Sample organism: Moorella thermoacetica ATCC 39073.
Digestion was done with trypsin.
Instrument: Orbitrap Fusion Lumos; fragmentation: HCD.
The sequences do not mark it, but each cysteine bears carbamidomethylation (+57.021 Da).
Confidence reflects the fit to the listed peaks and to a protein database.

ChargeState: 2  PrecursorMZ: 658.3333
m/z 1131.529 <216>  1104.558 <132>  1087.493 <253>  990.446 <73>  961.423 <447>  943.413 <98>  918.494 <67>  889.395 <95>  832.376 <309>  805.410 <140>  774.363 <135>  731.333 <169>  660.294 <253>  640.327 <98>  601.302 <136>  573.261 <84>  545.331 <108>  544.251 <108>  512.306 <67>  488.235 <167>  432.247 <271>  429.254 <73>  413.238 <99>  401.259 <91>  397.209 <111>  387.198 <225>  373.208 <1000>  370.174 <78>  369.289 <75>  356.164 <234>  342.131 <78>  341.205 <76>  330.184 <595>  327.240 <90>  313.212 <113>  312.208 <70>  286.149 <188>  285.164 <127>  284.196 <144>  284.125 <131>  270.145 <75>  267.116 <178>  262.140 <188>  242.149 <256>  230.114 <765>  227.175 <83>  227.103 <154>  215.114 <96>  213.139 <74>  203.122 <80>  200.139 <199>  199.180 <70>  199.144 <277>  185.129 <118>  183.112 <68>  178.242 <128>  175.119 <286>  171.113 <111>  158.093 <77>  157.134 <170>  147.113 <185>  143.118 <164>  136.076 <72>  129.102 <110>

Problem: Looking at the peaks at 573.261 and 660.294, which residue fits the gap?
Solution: The gap is 87.033, which matches serine (S), residue mass 87.032.

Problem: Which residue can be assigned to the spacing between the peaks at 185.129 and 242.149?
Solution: Difference 57.020, in line with glycine (G) (residue mass 57.021).

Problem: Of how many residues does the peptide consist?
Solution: 13 residues.

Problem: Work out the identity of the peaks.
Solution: 175.12 is y1 +R; 387.20 is y3 +PN[Deamidated]; 573.26 is y5 +GE; 660.29 is y6 +S; 731.33 is y7 +A; 832.38 is y8 +T; 961.42 is y9 +E; 1131.53 is y11 +GI; 185.13 is b2 +AL; 242.15 is b3 +G; 158.09 is y1-17; 370.17 is y3-17; 943.41 is y9-18; 157.13 is a2; 284.13 is internal GEP; 284.20 is internal LGI; 342.13 is internal EPN[Deamidated]; 413.24 is internal LGIE

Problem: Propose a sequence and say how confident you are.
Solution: ALGIETASGEPN[Deamidated]R
Conf.: probable, 85%

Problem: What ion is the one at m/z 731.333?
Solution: m/z 731.333 is y7: the last 7 residues (ASGEPNR), charge 1+.

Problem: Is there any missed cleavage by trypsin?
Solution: No missed cleavages.

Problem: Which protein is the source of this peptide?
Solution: Large ribosomal subunit protein uL11 (rplK, Q2RFN5), residues 82 to 94.

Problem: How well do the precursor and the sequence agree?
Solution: The calculated m/z is 658.3281, so the error is +8.0 ppm.